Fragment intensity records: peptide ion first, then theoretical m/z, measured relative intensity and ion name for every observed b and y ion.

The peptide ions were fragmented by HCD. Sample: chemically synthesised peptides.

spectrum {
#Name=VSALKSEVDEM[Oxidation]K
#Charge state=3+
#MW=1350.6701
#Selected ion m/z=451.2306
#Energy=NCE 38
#Peak m/z	abundance	Ion
147.113	0.50	y1
187.108	0.44	b2
258.145	0.04	b3
294.148	0.89	y2
423.191	0.24	y3
427.184	0.05	y7^2
491.232	0.24	y8^2
538.218	0.47	y4
547.774	0.04	y9^2
626.808	0.04	y11^2
637.286	0.26	y5
715.398	0.12	b7
766.329	0.19	y6
853.361	1.00	y7
981.456	0.29	y8
}

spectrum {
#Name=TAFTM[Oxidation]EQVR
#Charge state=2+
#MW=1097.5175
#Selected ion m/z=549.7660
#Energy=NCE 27
#Peak m/z	abundance	Ion
173.092	0.50	b2
175.119	0.11	y1
274.187	0.07	y2
320.160	0.11	b3
339.666	0.04	y5^2
390.189	0.21	y6^2
402.246	0.07	y3
421.208	0.04	b4
463.724	1.00	y7^2
499.242	0.08	y8^2
531.289	0.19	y4
568.244	0.01	b5
678.324	0.37	y5
779.372	0.76	y6
825.345	0.01	b7
924.413	0.01	b8
926.440	0.71	y7
997.477	0.04	y8
}

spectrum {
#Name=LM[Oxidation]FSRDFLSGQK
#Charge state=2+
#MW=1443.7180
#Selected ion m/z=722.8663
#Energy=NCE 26
#Peak m/z	abundance	Ion
147.113	0.73	y1
261.127	0.38	b2
275.171	0.12	y2
332.193	0.63	y3
419.225	0.94	y4
532.309	0.10	y5
557.273	0.10	b9^2
592.807	0.35	y10^2
649.814	0.37	b11^2
666.324	0.43	y11^2
679.377	0.66	y6
766.355	0.72	b6
913.424	0.26	b7
1026.508	1.00	b8
1113.540	0.56	b9
1170.561	0.52	b10
1184.606	0.35	y10
1298.620	0.59	b11
}

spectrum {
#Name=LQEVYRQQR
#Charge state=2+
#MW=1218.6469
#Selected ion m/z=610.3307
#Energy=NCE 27
#Peak m/z	abundance	Ion
175.119	0.99	y1
242.150	0.91	b2
371.193	0.69	b3
425.238	1.00	y6^2
470.261	0.25	b4
489.759	0.23	y7^2
553.789	0.50	y8^2
789.425	0.41	b6
1045.542	0.90	b8
}

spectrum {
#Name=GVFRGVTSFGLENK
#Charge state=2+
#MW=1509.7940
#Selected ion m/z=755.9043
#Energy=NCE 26
#Peak m/z	abundance	Ion
147.113	0.26	y1
157.097	0.02	b2
261.156	1.00	y2
390.198	0.32	y3
460.267	0.14	b4
503.282	0.08	y4
504.767	0.08	b10^2
517.288	0.03	b5
560.304	0.21	y5
561.309	0.10	b11^2
604.325	0.02	y11^2
616.357	0.18	b6
625.830	0.09	b12^2
677.859	0.09	y12^2
682.852	0.07	b13^2
707.372	0.12	y6
717.404	0.19	b7
794.404	0.12	y7
804.436	0.16	b8
895.452	0.12	y8
951.505	0.27	b9
1008.526	0.26	b10
1051.542	0.10	y10
1121.610	0.41	b11
1250.653	0.74	b12
1364.696	0.20	b13
}

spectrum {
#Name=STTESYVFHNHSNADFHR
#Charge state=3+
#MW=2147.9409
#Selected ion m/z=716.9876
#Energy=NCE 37
#Peak m/z	abundance	Ion
175.119	0.81	y1
189.087	0.33	b2
312.178	0.11	y2
459.246	1.00	y3
549.247	0.15	y9^2
574.273	0.15	y4
617.777	0.36	y10^2
645.310	0.14	y5
691.311	0.47	y11^2
740.845	0.16	y12^2
759.353	0.22	y6
846.385	0.75	y7
865.893	0.24	y14^2
983.444	0.76	y8
1097.487	0.65	y9
1234.546	0.37	y10
1381.615	0.26	y11
}